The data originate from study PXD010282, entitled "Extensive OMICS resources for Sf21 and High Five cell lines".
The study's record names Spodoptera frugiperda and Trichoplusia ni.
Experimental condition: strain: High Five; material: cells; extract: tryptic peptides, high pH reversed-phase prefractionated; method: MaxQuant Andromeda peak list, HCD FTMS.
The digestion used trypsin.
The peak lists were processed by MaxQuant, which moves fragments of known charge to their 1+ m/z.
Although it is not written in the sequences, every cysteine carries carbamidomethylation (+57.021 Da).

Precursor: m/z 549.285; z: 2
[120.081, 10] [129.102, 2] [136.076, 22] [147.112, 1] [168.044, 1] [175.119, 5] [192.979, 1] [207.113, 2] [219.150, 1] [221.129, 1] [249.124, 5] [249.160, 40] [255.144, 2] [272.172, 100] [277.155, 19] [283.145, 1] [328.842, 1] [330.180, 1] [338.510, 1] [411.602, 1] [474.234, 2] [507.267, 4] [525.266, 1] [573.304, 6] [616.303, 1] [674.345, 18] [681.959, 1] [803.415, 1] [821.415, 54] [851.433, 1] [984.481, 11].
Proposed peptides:
* IYFTVSDPR | 99%
Cleavages seen: 7 of 8; Precursor neutral mass: 1096.555 Da
Explained peaks: y1+ (175.12), y2+ (272.17), y4+ (474.23), y5+ (573.30), y6+ (674.35), y7+ (821.42), y8+ (984.48), b2+ (277.16), b4+ (525.27), y2-NH3+ (255.14), b4-H2O+ (507.27), a2+ (249.16), FT-CO internal (221.13), FT internal (249.12), imm F (120.08), imm Y (136.08)